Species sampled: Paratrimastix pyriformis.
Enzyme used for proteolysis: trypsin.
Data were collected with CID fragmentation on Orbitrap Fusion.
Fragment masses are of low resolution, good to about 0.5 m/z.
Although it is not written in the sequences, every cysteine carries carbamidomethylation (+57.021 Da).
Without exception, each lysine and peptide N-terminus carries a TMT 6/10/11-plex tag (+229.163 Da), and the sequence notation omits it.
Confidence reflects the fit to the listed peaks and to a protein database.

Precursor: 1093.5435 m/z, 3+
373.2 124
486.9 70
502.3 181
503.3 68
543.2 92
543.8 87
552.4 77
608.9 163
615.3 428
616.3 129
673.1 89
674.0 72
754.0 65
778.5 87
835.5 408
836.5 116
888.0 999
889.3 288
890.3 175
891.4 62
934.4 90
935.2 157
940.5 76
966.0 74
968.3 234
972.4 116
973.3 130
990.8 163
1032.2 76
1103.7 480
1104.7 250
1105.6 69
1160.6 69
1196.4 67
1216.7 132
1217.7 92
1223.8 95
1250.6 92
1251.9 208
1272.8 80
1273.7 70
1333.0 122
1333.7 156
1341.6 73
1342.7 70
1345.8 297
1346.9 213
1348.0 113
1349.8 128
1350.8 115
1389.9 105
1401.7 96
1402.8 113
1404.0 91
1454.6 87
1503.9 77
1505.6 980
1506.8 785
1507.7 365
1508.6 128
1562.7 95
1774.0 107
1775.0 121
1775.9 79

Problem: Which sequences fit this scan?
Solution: EACEAVTILECPPMVVCGVVGYIETPR 99%

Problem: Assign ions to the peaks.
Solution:
b11 1505.6
b11 M+1 1506.8
b8 1103.7
y5 615.3
y7 835.5
b10 1345.8
b8 M+1 1104.7
b10 M+1 1346.9
y4 502.3
b9++ 608.9
b9 1216.7
y5 M+1 616.3
y12 1349.8
y3 373.2
b22++ 1333.0
y16 M+1 1775.0
y7 M+1 836.5
b7-H2O 972.4
y12 M+1 1350.8
y16 1774.0
y11 1250.6
b9 M+1 1217.7
y8 934.4
y6 778.5
b8++ 552.4
y18++ 1032.2
y4 M+1 503.3

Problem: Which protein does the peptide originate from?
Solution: 60S ribosomal protein L3 (PAPYR_9099, A0ABQ8UBZ4), residues 69 to 95.

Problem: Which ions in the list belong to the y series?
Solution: y3, y4, y5, y6, y7, y8, y11, y12, y16 and y18.

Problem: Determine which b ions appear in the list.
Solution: b8, b9, b10, b11 and b22.